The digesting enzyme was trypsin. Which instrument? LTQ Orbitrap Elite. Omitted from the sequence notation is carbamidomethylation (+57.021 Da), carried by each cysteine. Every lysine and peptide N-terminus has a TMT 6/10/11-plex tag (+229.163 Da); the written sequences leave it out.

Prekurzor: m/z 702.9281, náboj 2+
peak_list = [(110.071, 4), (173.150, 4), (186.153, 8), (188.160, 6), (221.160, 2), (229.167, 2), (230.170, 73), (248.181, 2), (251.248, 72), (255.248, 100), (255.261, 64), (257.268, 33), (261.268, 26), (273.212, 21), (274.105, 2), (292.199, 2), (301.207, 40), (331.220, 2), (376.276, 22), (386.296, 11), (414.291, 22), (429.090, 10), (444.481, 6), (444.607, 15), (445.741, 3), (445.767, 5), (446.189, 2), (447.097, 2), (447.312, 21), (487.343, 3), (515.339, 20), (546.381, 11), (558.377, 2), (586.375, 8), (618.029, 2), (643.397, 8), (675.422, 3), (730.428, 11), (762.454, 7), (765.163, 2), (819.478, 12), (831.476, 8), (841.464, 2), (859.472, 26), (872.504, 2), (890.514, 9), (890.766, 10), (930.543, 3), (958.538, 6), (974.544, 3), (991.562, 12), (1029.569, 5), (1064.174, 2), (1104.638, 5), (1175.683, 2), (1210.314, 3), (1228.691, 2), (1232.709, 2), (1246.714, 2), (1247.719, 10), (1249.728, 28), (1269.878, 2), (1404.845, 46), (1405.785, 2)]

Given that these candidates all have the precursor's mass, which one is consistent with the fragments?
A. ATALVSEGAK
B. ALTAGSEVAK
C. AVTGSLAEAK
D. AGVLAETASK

Candidate B: ALTAGSEVAK.

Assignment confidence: 99%
Ion assignments: 376.276 y1 +K, 447.312 y2 +A, 546.381 y3 +V, 675.422 y4 +E, 762.454 y5 +S, 819.478 y6 +G, 890.514 y7 +A, 991.562 y8 +T, 1104.638 y9 +L, 301.207 b1 +A, 414.291 b2 +L, 515.339 b3 +T, 586.375 b4 +A, 643.397 b5 +G, 730.428 b6 +S, 859.472 b7 +E, 958.538 b8 +V, 1029.569 b9 +A, 872.504 y7-H2O, 974.544 y8-NH3, 841.464 b7-H2O, 273.212 a1, 386.296 a2, 487.343 a3, 558.377 a4, 831.476 a7, 930.543 a8, 1404.845 parent, 274.105 internal-GSE, 230.170 tag ion